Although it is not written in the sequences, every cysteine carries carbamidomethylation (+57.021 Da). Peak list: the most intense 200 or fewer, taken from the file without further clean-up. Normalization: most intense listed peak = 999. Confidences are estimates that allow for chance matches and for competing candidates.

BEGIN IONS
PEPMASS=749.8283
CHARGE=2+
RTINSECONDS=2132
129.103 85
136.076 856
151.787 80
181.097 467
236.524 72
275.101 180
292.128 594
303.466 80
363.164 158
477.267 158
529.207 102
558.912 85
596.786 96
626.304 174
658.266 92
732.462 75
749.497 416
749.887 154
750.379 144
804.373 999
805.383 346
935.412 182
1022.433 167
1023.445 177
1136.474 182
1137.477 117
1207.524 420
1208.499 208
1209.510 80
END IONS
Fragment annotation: y4 (477.267), y7 +PDD (804.373), y8 +M (935.412), y9 +S (1022.433), y10 +N (1136.474), y11 +A (1207.524), b2 +YQ (292.128), b3 +A (363.164), y1-H2O (129.103), b2-NH3 (275.101), int. PDDTQT (658.266), imm(Y) (136.076), y7 isotope (805.383), y9 isotope (1023.445), y10 isotope (1137.477)
Potential peptides:
- YQANSMPDDTQTK 99%
PTMs: none
Molecular formula: C61H95N17O25S
Theoretical neutral mass: 1497.6406 Da
Precursor error: +1.0 ppm
Intensity explained: 68%
Protein's organism: Bacillus atrophaeus
Neutral mass: 1497.642 Da
Stretches of unproven order: Y1-Q2, P7-D9, T10-K13

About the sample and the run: This one is from Bacillus atrophaeus ATCC 9372. Conditions of this sample: strain: ATCC 9372; material: spores; extract: SDS-PAGE single band, trypsin digest. Digestion enzyme: trypsin. Measurements were performed with Q Exactive HF as the instrument.